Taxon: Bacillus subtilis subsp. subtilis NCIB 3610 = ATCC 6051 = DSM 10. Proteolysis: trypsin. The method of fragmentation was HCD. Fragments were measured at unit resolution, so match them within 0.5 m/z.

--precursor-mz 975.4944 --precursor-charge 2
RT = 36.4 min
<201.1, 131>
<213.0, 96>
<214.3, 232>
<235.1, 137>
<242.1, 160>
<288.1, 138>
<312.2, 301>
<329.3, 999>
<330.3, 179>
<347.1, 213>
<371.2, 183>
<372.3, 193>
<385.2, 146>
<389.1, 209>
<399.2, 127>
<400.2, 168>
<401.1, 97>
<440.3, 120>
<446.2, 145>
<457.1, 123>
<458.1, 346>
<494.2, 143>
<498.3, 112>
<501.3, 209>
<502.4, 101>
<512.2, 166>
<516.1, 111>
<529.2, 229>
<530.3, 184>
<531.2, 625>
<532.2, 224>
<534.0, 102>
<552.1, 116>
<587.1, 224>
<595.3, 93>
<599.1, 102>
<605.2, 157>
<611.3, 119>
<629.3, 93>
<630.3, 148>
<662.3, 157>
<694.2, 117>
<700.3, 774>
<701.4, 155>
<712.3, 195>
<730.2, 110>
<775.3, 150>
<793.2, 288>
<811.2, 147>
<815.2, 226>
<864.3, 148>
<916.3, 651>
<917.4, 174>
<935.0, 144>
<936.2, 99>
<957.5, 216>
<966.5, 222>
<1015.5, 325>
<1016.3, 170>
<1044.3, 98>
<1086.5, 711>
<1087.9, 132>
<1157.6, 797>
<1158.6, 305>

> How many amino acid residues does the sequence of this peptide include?
18 residues long.

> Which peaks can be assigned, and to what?
458.1 (y4), 587.1 (y5), 700.3 (y6), 815.2 (y7), 916.3 (y8), 1015.5 (y9), 1086.5 (y10), 1157.6 (y11), 242.1 (b2), 400.2 (b4), 529.2 (b5), 630.3 (b6), 793.2 (b7), 864.3 (b8), 512.2 (b5-NH3), 775.3 (b7-H2O), 372.3 (a4), 501.3 (a5), 312.2 (b3-NH3 or y3-NH3), 329.3 (y3 or b3), 966.5 (precursor-H2O 2+), 701.4 (y6 isotope), 1016.3 (y9 isotope), 1158.6 (y11 isotope)

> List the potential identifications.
{"KISAETYAAVTDIEEPGR": "secure"}